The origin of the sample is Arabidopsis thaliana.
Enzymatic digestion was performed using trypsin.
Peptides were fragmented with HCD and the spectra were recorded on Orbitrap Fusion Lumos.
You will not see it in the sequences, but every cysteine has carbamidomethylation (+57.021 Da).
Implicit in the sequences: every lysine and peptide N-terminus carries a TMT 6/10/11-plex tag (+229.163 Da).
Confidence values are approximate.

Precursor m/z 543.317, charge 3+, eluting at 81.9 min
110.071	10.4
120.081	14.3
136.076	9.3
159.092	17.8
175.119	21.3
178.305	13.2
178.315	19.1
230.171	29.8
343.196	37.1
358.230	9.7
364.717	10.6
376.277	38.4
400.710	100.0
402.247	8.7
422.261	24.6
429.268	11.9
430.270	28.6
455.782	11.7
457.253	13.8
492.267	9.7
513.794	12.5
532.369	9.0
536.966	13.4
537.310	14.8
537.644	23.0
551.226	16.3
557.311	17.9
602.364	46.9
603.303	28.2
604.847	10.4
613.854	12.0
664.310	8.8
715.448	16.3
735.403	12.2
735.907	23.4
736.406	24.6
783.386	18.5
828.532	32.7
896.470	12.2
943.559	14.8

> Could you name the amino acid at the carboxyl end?
Arginine (R)

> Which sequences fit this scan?
RPSDDLISLLNR
Conf.: 0.99

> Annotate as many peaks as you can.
{"400.710": "b5++", "602.364": "y5", "343.196": "b4++", "828.532": "y7", "230.171": "tag ion", "537.644": "prec-NH3+++", "175.119": "y1", "783.386": "b5-NH3", "557.311": "b8++", "715.448": "y6", "537.310": "prec-H2O+++", "943.559": "y8", "457.253": "b6++", "513.794": "b7++", "896.470": "b6-NH3", "613.854": "b9++", "604.847": "b9-H2O++", "358.230": "y6++", "402.247": "y3"}

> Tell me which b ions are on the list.
b4, b5, b6, b7, b8 and b9.

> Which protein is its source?
Probable alpha,alpha-trehalose-phosphate synthase [UDP-forming] 11 (TPS11, Q9ZV48), residues 603 to 614 (other genes whose proteins hold it: 3).

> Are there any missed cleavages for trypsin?
No.

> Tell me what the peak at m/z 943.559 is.
m/z 943.559 is assigned as y8, that is, the last 8 residues (DLISLLNR), charge 1+.